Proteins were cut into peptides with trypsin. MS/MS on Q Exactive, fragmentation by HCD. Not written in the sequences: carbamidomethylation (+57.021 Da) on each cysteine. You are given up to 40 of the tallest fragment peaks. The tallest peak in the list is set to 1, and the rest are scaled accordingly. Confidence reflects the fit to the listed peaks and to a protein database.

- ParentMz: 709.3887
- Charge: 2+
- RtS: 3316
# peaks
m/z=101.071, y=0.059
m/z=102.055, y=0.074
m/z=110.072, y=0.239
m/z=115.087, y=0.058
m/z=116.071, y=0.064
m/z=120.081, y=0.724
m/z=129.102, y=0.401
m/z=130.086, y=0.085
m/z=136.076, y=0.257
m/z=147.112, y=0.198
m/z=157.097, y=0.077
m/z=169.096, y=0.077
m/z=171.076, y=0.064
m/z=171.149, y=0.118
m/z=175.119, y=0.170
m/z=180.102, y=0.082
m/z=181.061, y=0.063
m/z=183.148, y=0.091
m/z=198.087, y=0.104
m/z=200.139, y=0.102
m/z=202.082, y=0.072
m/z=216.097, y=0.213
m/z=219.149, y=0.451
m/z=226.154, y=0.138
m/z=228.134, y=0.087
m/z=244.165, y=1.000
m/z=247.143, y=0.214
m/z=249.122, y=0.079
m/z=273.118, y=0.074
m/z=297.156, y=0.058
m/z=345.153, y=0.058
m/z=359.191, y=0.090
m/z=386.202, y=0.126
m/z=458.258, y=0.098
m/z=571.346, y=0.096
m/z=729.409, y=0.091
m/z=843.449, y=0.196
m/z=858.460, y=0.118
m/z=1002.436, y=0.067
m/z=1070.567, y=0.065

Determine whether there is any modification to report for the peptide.
None.

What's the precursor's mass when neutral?
The m/z less the proton mass (1.00728), all multiplied by 2, is 1416.763 Da.

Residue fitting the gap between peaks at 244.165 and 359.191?
The separation is 115.026, consistent with aspartate (D) at residue mass 115.027.

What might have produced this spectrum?
VFTNINSAIVDPK (prob. 99%)

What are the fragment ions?
imm. F 120.081, y(1)-H2O 129.102, y(1)-NH3 130.086, y(1) 147.112, int TN-H2O 198.087, int NI-CO 200.139, int NS 202.082, int TN 216.097, a(2) 219.149, y(2)-H2O 226.154, int NI 228.134, y(2) 244.165, b(2) 247.143, int FT 249.122, int NSA 273.118, y(3) 359.191, int INSA 386.202, y(4) 458.258, y(5) 571.346, y(7) 729.409, y(8) 843.449, y(10) 1070.567

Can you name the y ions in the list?
y1, y2, y3, y4, y5, y7, y8 and y10.

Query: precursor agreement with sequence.
Referenced to the computed m/z of 709.3879, the error is +1.1 ppm.

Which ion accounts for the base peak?
Identity of m/z 244.165: y(2) - the last 2 residues (PK), charge 1+.

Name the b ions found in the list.
b2.